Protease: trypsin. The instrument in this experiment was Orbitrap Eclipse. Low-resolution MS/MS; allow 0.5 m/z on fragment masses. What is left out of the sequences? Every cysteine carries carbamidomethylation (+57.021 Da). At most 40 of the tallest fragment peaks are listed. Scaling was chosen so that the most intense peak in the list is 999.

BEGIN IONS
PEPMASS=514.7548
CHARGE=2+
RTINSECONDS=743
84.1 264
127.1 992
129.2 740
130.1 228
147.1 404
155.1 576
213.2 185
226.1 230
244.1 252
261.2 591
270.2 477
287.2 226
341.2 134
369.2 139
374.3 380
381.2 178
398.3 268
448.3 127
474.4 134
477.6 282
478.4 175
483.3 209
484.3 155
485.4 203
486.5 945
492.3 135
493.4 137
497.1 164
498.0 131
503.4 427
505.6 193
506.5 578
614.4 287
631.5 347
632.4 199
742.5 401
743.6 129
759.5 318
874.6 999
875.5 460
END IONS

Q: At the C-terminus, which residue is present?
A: Lysine, written K.

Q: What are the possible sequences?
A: GPDQQELNK (near certain)

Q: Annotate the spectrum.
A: 127.1 a2 | 129.2 y1-H2O | 147.1 y1 | 155.1 b2 | 244.1 y2-NH3 | 261.2 y2 | 270.2 b3 | 374.3 y3 | 381.2 b4-NH3 | 398.3 b4 | 485.4 y4-H2O | 486.5 y8(2+) | 503.4 y4 | 614.4 y5-NH3 | 631.5 y5 | 759.5 y6 | 874.6 y7 | 875.5 y7+i

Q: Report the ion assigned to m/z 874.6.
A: The identity of the m/z 874.6 peak is y7: the last 7 residues (DQQELNK), charge 1+.

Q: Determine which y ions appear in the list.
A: y1, y2, y3, y4, y5, y6, y7 and y8.